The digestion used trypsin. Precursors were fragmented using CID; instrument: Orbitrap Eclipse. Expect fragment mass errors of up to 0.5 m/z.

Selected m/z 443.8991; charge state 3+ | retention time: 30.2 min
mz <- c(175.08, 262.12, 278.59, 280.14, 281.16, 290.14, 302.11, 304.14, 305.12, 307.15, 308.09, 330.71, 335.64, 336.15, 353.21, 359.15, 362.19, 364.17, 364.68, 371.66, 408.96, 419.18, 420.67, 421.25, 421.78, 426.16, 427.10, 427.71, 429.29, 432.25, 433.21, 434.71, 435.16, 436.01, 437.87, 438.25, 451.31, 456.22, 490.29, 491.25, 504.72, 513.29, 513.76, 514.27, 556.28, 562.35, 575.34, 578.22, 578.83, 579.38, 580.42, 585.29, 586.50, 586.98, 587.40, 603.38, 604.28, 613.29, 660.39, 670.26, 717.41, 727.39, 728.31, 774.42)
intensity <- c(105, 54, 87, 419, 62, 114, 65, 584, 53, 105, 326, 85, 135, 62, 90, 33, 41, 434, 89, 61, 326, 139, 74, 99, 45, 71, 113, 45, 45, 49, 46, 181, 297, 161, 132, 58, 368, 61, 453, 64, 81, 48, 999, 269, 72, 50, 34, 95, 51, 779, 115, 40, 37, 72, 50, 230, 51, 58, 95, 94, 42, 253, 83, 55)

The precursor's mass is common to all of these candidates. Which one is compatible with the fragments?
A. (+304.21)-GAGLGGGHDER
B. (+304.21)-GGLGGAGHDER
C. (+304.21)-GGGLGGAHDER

The answer is (+304.21)-GAGLGGGHDER, option A. Matching the b and y ions to the spectrum gives 22 for A, 14 for B and 12 for C.

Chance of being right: 0.99
Interpreted peaks: y1 at 175.08 | y2 at 304.14 | y3 at 419.18 | y4 at 556.28 | y4++ at 278.59 | y5 at 613.29 | y5++ at 307.15 | y6 at 670.26 | y6++ at 335.64 | y7 at 727.39 | y7++ at 364.17 | y8++ at 420.67 | b1 at 362.19 | b3 at 490.29 | b4 at 603.38 | b5 at 660.39 | b5++ at 330.71 | b6 at 717.41 | b7 at 774.42 | b8++ at 456.22 | b9++ at 513.76 | b10++ at 578.22 | b9-H2O++ at 504.72 | precursor-H2O+++ at 437.87 | b3 isotope at 491.25 | b4 isotope at 604.28 | y7 isotope at 728.31